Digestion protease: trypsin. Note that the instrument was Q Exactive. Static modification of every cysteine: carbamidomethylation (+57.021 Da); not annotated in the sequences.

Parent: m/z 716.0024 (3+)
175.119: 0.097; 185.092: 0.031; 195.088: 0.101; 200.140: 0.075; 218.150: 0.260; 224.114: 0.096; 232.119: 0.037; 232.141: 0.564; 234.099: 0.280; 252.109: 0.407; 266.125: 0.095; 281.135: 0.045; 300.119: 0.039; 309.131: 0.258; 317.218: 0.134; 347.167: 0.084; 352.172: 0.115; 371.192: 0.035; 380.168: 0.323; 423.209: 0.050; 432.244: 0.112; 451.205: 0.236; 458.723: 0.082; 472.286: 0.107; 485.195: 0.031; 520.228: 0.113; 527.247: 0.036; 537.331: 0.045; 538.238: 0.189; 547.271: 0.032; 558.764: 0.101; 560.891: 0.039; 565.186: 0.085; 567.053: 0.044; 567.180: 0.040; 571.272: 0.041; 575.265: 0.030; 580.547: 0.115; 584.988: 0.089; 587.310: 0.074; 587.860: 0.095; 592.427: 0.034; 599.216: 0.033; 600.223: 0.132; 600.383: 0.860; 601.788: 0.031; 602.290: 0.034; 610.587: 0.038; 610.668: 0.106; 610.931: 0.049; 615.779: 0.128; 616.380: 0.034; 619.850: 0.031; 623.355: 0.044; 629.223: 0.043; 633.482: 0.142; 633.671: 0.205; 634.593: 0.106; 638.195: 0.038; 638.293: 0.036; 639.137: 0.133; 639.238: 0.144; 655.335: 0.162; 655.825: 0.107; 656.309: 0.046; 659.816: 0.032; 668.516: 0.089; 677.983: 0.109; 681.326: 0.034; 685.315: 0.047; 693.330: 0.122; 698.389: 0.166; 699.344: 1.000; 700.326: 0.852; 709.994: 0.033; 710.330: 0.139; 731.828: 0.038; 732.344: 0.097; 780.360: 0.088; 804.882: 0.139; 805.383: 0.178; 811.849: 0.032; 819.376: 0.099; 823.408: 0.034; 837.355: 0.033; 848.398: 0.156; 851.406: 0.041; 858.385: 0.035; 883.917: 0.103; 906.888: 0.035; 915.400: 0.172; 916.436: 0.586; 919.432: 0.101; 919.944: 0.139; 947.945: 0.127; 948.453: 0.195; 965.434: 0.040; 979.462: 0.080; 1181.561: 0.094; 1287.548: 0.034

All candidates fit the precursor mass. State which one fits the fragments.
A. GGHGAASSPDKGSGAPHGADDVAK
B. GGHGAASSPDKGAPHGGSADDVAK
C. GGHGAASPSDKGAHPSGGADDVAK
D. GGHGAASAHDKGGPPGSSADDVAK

Choose C, GGHGAASPSDKGAHPSGGADDVAK. Matched b and y fragment ions: 19 for A, 21 for B, 25 for C and 15 for D.

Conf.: 0.99
Assignments: 218.150 -> y2 | 317.218 -> y3 | 432.244 -> y4 | 547.271 -> y5 | 732.344 -> y8 | 819.376 -> y9 | 916.436 -> y10 | 458.723 -> y10^2+ | 527.247 -> y11^2+ | 1181.561 -> y13 | 655.335 -> y14^2+ | 804.882 -> y17^2+ | 848.398 -> y18^2+ | 883.917 -> y19^2+ | 919.432 -> y20^2+ | 947.945 -> y21^2+ | 677.983 -> y22^3+ | 252.109 -> b3 | 309.131 -> b4 | 380.168 -> b5 | 451.205 -> b6 | 538.238 -> b7 | 837.355 -> b10 | 965.434 -> b11 | 615.779 -> b14^2+ | 915.400 -> b21^2+ | 200.140 -> y2-H2O | 234.099 -> b3-H2O | 520.228 -> b7-H2O | 906.888 -> b21-NH3^2+ | 224.114 -> a3 | 281.135 -> a4 | 352.172 -> a5 | 423.209 -> a6 | 709.994 -> parent-H2O^3+ | 710.330 -> parent-NH3^3+ | 266.125 -> internal HGA | 300.119 -> internal PSD | 485.195 -> internal PSGGAD | 805.383 -> y17^2+ isotope | 948.453 -> y21^2+ isotope